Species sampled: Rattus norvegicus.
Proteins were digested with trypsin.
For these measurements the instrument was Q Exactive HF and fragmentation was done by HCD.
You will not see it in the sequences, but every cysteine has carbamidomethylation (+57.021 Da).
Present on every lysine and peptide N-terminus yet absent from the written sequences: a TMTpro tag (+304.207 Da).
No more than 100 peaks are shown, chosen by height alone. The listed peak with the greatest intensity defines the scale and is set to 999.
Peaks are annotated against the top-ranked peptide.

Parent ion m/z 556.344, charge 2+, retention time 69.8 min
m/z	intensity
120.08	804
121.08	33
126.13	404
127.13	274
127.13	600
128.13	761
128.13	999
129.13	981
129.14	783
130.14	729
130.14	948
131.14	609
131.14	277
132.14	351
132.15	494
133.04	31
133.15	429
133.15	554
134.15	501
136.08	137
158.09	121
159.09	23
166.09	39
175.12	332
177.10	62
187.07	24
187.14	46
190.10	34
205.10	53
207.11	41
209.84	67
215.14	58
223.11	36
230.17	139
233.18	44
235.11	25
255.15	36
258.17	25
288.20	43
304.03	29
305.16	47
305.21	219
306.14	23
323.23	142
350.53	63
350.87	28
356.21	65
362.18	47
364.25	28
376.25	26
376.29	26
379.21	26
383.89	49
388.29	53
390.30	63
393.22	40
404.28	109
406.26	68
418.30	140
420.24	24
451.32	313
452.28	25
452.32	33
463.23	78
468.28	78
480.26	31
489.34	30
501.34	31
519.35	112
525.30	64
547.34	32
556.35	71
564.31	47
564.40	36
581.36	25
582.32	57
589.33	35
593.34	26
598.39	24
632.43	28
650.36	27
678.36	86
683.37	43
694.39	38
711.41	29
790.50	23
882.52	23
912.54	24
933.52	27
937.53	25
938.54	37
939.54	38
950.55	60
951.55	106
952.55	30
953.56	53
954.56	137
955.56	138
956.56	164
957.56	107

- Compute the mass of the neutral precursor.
  1110.673 Da, i.e. (m/z − 1.00728) × 2.

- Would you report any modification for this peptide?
  No, nothing to report.

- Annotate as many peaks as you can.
  175.12 -> y1 | 379.21 -> y3 | 480.26 -> y4 | 593.34 -> y5 | 694.39 -> y6 | 418.30 -> b1 | 519.35 -> b2 | 632.43 -> b3 | 790.50 -> b5 | 158.09 -> y1-NH3 | 305.16 -> y2-NH3 | 362.18 -> y3-NH3 | 463.23 -> y4-NH3 | 501.34 -> b2-H2O | 390.30 -> a1 | 547.34 -> p-H2O++ | 556.35 -> p++ | 306.14 -> internal-TGF | 120.08 -> imm F | 305.21 -> tag ion | 126.13 -> tag reporter | 127.13 -> tag reporter | 127.13 -> tag reporter | 128.13 -> tag reporter | 128.13 -> tag reporter | 129.13 -> tag reporter | 129.14 -> tag reporter | 130.14 -> tag reporter | 130.14 -> tag reporter | 131.14 -> tag reporter | 131.14 -> tag reporter | 132.14 -> tag reporter | 132.15 -> tag reporter | 133.15 -> tag reporter | 133.15 -> tag reporter | 134.15 -> tag reporter | 121.08 -> imm F M+1

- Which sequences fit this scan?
  ITITGFR
Probability correct: 0.99
Lower-ranked matches: none

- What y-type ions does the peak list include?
  y1, y3, y4, y5 and y6.

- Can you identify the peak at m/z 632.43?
  The identity of the m/z 632.43 peak is b3: the first 3 residues (ITI), charge 1+.

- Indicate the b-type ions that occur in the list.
  b1, b2, b3 and b5.